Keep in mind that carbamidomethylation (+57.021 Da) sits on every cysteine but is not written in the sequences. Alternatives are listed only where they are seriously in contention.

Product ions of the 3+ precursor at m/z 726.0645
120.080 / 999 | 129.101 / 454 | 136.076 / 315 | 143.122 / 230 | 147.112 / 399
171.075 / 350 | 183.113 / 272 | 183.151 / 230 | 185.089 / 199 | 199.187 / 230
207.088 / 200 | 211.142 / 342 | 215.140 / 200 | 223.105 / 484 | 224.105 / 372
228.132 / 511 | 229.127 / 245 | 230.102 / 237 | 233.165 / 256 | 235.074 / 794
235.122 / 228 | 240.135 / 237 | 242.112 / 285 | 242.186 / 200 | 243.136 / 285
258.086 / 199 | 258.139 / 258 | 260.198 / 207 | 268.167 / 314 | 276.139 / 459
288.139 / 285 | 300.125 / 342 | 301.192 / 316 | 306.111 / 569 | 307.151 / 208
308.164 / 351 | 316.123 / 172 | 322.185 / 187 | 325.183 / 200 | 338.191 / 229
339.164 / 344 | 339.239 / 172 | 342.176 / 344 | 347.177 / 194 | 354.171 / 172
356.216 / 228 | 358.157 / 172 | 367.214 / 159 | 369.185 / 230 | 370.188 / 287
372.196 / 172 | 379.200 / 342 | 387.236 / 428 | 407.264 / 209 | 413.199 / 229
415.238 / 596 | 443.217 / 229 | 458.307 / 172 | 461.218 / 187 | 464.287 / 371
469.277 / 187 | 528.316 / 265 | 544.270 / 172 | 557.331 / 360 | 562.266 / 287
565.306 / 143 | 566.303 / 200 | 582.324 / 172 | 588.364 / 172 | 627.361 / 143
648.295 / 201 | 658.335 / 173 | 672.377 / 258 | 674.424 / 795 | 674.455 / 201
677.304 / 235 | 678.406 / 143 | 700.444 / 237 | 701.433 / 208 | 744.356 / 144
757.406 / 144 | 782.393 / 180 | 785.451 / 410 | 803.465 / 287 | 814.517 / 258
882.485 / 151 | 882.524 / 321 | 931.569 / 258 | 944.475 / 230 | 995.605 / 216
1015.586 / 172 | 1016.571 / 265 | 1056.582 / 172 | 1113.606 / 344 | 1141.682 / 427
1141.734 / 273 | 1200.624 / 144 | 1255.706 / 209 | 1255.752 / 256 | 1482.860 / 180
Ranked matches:
* M[+15.9949]SAFQINLNPLKEPLGFIK, probability 0.99
Mods: oxidation on M1
Molecular formula: C101H162N24O27S
Theoretical neutral mass: 2175.1762 Da
Explained intensity: 32%
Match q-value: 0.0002
Source protein: Synaptophysin-like protein 1 (Sypl1, O09117)
Species: Mus musculus
Measured neutral mass: 2175.172 Da
Annotation: 120.08 (imm(F)), 129.10 (y1-H2O+), 147.11 (y1+), 171.08 (b2-CH4SO+), 235.07 (b2+), 242.11 (b3-CH4SO+), 242.19 (y2-H2O+), 260.20 (y2+), 268.17 (int. PLG), 306.11 (b3+), 339.24 (int. PLK), 342.18 (int. NLN), 407.26 (y3+), 464.29 (y4+), 469.28 (int. QINL), 528.32 (int. PLGFI), 674.42 (y6+), 677.30 (b6-NH3+), 785.45 (y7-H2O+), 803.47 (y7+), 931.57 (y8+), 1141.68 (y10+), 1255.75 (y11+), 1482.86 (y13+)

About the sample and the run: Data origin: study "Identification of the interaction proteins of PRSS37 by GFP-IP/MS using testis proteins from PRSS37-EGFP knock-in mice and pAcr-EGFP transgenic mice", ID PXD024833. In terms of species, the sample is from Mus musculus. Experimental condition: material: testis; genotype: PRSS37-EGFP knock-in heterozygous; extract: anti-GFP immunoprecipitation. Cleaved with trypsin. Analysis was carried out on TripleTOF 5600.